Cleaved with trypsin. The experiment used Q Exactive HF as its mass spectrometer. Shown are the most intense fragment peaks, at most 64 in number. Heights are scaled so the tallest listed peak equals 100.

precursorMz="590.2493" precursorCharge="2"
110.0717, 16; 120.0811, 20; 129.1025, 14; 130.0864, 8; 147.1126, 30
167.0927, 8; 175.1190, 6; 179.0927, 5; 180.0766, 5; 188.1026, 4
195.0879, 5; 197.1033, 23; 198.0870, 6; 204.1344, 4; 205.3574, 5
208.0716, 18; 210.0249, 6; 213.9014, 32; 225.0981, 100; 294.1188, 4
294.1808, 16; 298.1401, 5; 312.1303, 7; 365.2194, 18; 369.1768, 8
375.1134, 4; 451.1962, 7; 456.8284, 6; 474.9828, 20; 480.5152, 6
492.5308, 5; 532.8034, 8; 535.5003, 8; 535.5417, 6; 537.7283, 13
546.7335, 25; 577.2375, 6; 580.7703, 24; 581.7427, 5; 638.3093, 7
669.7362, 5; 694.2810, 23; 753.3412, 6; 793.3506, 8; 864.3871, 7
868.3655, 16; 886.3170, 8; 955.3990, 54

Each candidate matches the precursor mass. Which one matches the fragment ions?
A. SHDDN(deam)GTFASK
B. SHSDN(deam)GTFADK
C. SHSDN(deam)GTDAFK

C, i.e. SHSDN(deam)GTDAFK.

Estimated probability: 0.98
Marked peaks: {"225.0981": "b2", "955.3990": "y9", "147.1126": "y1", "546.7335": "y10++", "197.1033": "a2", "120.0811": "imm(F)", "365.2194": "y3", "868.3655": "y8", "294.1808": "y2", "110.0717": "imm(H)", "129.1025": "y1-H2O", "537.7283": "y10-H2O++", "130.0864": "y1-NH3", "886.3170": "b9", "312.1303": "b3", "638.3093": "y6", "753.3412": "y7", "375.1134": "internal SDN(deam)G", "294.1188": "b3-H2O"}